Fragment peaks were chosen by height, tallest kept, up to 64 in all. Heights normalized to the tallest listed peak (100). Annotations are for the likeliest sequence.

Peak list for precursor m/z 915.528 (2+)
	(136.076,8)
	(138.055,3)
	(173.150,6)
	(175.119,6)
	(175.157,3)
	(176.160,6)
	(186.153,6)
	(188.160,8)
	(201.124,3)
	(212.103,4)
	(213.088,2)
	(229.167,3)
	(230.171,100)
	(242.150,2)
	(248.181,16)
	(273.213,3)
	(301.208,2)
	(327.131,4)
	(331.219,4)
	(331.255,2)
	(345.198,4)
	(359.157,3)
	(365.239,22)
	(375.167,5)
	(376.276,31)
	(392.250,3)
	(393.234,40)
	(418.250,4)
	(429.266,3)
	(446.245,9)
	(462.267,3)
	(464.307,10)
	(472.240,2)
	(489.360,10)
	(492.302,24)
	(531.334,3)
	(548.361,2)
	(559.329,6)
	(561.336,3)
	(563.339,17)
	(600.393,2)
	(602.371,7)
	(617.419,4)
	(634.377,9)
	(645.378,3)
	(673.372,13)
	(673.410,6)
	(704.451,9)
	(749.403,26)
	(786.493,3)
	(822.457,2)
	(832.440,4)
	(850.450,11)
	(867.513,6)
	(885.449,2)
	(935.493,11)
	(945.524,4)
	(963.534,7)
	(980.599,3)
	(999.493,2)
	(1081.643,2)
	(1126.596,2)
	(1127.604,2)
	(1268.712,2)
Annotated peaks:
ion	m/z
Y immonium	136.076
tag ion	230.171
int QI	242.150
int AADT	359.157
a1	365.239
y1	376.276
b1	393.234
a2	464.307
y2	489.360
b2	492.302
b3	563.339
y3-NH3	600.393
y3	617.419
b4	634.377
y4	704.451
b5	749.403
a6	822.457
b6-H2O	832.440
b6	850.450
y5	867.513
b7-H2O	945.524
b7	963.534
y6	980.599
y7	1081.643
b8	1126.596
b8 13C	1127.604
Ranking:
1) [+229.1629]-YVAADTLYSQIK[+229.1629] (confidence 0.99)
Mods: a TMT 6/10/11-plex tag on the N-terminus and a TMT 6/10/11-plex tag on K12
Chemical formula: C79[13C]8H138N16[15N]2O24
Intensity explained: 67%
Backbone bonds with an ion: 11 of 11
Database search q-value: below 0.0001
Protein: Dystonin (Dst, Q91ZU6)
Location: 5841-5852
Protein's organism: Mus musculus
Measured neutral mass: 1829.041 Da
Residues the ladder does not order: none
Likely interfering peptide: [+229.1629]-TDLNPDNLQGGDDLDPNYVLSSR [z=3] - y1 175.119, b2 446.245, y4 462.267, b3 559.329, y5 561.336, b4 673.372, b6 885.449, y8 935.493, b7 999.493

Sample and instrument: The specimen is from Mus musculus. The sample: material: spinal cord, Triton X-100 insoluble fraction; extract: 0.5% Triton X-100 insoluble fraction. Proteins were proteolysed with trypsin. MS/MS acquired on Orbitrap Fusion Lumos.